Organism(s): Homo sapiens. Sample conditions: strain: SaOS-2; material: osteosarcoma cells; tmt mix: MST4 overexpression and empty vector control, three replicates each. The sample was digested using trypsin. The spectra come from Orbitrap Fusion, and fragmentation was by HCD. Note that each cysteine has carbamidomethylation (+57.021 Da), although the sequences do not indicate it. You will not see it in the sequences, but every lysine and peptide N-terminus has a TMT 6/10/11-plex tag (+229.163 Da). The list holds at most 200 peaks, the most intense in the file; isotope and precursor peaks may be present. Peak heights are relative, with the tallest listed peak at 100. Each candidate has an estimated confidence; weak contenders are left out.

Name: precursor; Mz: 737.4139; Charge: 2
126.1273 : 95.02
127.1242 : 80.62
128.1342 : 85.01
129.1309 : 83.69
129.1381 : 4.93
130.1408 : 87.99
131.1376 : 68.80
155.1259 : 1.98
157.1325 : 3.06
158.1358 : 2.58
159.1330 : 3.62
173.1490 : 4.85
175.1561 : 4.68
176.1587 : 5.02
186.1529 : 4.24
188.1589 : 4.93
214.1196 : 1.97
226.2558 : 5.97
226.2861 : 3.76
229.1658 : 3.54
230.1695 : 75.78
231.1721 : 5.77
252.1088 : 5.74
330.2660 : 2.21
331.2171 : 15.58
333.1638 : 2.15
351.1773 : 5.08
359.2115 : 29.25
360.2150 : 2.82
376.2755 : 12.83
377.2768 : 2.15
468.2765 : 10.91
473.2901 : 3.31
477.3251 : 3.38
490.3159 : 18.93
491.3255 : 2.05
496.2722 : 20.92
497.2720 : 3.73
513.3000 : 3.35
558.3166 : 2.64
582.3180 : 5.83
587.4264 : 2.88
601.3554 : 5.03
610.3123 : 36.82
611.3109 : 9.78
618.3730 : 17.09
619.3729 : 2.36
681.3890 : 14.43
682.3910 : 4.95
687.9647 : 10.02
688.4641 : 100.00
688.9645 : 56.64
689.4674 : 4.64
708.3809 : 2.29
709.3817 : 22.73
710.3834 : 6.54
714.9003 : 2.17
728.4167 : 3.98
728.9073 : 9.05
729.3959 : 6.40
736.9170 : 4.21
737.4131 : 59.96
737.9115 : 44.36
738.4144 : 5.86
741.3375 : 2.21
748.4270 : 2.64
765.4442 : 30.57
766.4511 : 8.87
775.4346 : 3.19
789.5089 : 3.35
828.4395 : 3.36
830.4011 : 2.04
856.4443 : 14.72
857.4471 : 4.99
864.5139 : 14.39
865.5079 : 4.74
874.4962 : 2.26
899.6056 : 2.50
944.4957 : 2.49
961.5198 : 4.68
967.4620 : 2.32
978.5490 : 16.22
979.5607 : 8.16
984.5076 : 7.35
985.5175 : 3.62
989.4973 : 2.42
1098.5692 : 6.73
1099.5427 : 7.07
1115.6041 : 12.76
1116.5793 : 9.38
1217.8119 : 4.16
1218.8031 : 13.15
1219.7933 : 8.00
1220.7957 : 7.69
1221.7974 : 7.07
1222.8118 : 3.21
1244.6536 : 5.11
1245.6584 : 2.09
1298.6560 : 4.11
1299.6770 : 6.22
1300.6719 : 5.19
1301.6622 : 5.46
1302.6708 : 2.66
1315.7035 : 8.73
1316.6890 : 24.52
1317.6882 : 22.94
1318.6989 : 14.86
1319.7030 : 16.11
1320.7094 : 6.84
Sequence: EHNVFQNK - secure, 99%
Modified residues: only the fixed ones
Chemical formula: C60[13C]8H106N16[15N]2O18
Calculated monoisotopic mass: 1472.8142 Da
Precursor mass error: -0.6 ppm
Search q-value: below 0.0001
From protein: Kinectin (KTN1, Q86UP2)
Residues: 386-393
Precursor neutral mass: 1472.813 Da
Assignments: 126.1273 [tag reporter], 130.1408 [tag reporter], 128.1342 [tag reporter], 129.1309 [tag reporter], 127.1242 [tag reporter], 230.1695 [tag ion], 131.1376 [tag reporter], 737.4131 [precursor 2+], 737.9115 [precursor 2+ isotope], 610.3123 [b(3)], 765.4442 [y(4)], 359.2115 [b(1)], 709.3817 [b(4)], 496.2722 [b(2)], 490.3159 [y(2)], 618.3730 [y(3)], 978.5490 [y(6)], 331.2171 [a(1)], 856.4443 [b(5)], 681.3890 [a(4)], 864.5139 [y(5)], 376.2755 [y(1)], 1115.6041 [y(7)], 468.2765 [a(2)], 611.3109 [b(3) isotope], 728.9073 [precursor-NH3 2+], 766.4511 [y(4) isotope], 979.5607 [y(6) isotope], 984.5076 [b(6)], 1098.5692 [b(7)], 710.3834 [b(4) isotope], 738.4144 [precursor 2+ 2nd isotope], 582.3180 [a(3)], 231.1721 [tag ion isotope], 252.1088 [int(HN)], 351.1773 [int(HNV)], 601.3554 [y(3)-NH3], 857.4471 [b(5) isotope], 682.3910 [a(4) isotope], 129.1381 [tag reporter], 961.5198 [y(6)-NH3], 728.4167 [precursor-H2O 2+], 497.2720 [b(2) isotope], 985.5175 [b(6) isotope], 473.2901 [y(2)-NH3], 360.2150 [b(1) isotope], 558.3166 [y(7) 2+], 748.4270 [y(4)-NH3], 619.3729 [y(3) isotope], 967.4620 [b(6)-NH3], 377.2768 [y(1) isotope], 214.1196 [int(NV)]